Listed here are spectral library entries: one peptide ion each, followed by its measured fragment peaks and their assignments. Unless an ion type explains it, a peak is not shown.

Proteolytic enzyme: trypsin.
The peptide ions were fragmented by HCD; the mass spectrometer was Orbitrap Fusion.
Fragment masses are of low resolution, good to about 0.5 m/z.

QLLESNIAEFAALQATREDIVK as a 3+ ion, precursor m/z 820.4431
1315.66   9 "y12 iso1", 1314.64   9 "y12", 1243.68   11 "y11", 1172.67   10 "y10", 1148.25   15 "b21-H2O++", 1109.80   100 "y20++", 1098.70   21 "b20-H2O++", 1059.52   14 "y9",
1053.15   69 "y19++", 988.63   87 "y18++", 980.54   16 "b9-H2O", 931.44   15 "y8", 888.04   31 "y16++", 831.59   60 "y15++", 814.48   94 "parent-H2O+++", 795.79   17 "y14++",
731.45   22 "y13++", 658.34   16 "y12++", 600.08   12 "b11-H2O++", 474.31   10 "y4", 467.23   10 "b4-NH3", 426.24   7 "b8-H2O++", 359.19   13 "y3", 355.13   20 "b3",
338.17   20 "b3-NH3", 246.24   21 "y2", 242.11   34 "b2", 214.14   49 "a2", 147.15   25 "y1", 129.17   32 "y1-H2O"
Confidence: firm

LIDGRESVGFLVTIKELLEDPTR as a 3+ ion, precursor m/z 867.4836
1500.76   19 "b14", 1387.75   11 "b13", 1315.69   11 "y11 iso1", 1314.64   16 "y11", 1287.72   16 "b12 iso1", 1286.69   26 "b12", 1213.69   11 "y10", 1187.59   23 "b11 or y21++",
1114.72   51 "b20++", 1100.48   31 "y9", 1074.58   23 "b10", 973.46   21 "y8 iso1", 972.49   54 "y8", 879.59   30 "b16++", 870.53   10 "b8 or b16-H2O++", 844.45   14 "y7 iso1",
843.41   29 "y7", 753.79   15 "y20+++", 730.37   22 "y6", 694.48   20 "b13++", 685.56   21 "b13-H2O++", 657.99   13 "y11++", 617.30   18 "y5", 594.29   20 "b11++",
550.82   24 "y9++", 537.90   17 "b10++", 488.21   13 "y4", 374.12   22 "y3 iso1", 373.13   100 "y3", 227.11   33 "b2", 199.20   51 "a2", 187.11   31 "y3++",
175.10   21 "y1", 157.03   11 "y1-H2O"
Confidence: firm

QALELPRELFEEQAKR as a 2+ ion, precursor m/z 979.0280
1783.93   3 "b15 iso1", 1782.90   6 "b15", 1456.68   2 "b12 iso1", 1455.68   4 "b12", 1386.65   3 "y11-NH3 iso1", 1385.64   6 "y11-NH3", 1326.71   4 "b11", 1149.65   2 "y9",
1020.54   3 "y8", 970.24   100 "parent-H2O++", 823.06   2 "y13++", 808.45   2 "b7", 758.30   6 "y12++", 702.12   3 "y11++", 632.34   2 "y5 iso1", 631.34   5 "y5",
614.26   2 "y5-NH3", 502.20   5 "y4", 442.16   3 "b4", 425.21   1 "b4-NH3", 374.30   2 "y3", 313.22   3 "b3", 200.15   2 "b2", 175.04   22 "y1"
Confidence: firm

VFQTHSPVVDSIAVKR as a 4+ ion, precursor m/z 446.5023
1171.73   2 "y11 iso1", 1170.59   5 "y11", 1084.64   4 "y10 iso1", 1083.62   11 "y10", 986.57   4 "y9", 897.30   4 "b8 iso1", 896.44   7 "b8", 888.47   13 "y8 iso1",
887.48   29 "y8", 798.40   9 "b7 iso1", 797.37   18 "b7", 789.39   21 "y7 iso1", 788.44   58 "y7", 674.33   14 "y6 iso1", 673.33   35 "y6", 586.35   23 "y5",
542.36   12 "y10++", 474.32   19 "y4 iso1", 473.31   100 "y4", 444.32   14 "y8++", 402.20   30 "y3", 394.84   16 "y7++", 303.10   25 "y2", 237.26   16 "y4++",
219.16   47 "a2", 175.15   34 "y1", 120.21   31 "immonium F"
Confidence: firm

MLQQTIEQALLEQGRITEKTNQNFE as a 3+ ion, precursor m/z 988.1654
1359.86   26 "y23++", 1295.89   66 "y22++", 1231.76   87 "y21++", 1181.27   66 "y20++", 1124.74   100 "y19++", 1115.71   20 "y19-H2O++", 1060.18   35 "y18++", 1051.25   11 "y18-H2O++",
996.15   33 "y17++", 960.78   34 "y16++", 904.11   24 "y15++", 895.10   20 "y15-H2O++", 880.41   11 "y7", 847.55   29 "y14++", 719.07   7 "y12++", 697.28   11 "b6-H2O",
602.36   13 "b5", 584.31   11 "b5-H2O", 501.18   9 "b4", 373.12   30 "b3", 245.10   23 "b2", 217.15   68 "a2"
Confidence: firm

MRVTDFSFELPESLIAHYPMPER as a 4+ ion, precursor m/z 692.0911
1226.53   10 "y10 or b10", 1113.40   60 "b9 or y9", 1001.40   11 "y8 iso1", 1000.36   25 "y8", 985.35   14 "b8 iso1", 984.36   30 "b8", 983.39   14 "y8-NH3", 929.46   18 "y7",
837.35   22 "b7", 792.19   25 "y6", 770.48   100 "y13++ or b13++", 750.39   19 "b6", 629.25   41 "y5", 514.10   23 "y13+++ or y4-H2O", 465.25   11 "y7++", 201.11   23 "y3++",
175.06   19 "y1"
Confidence: firm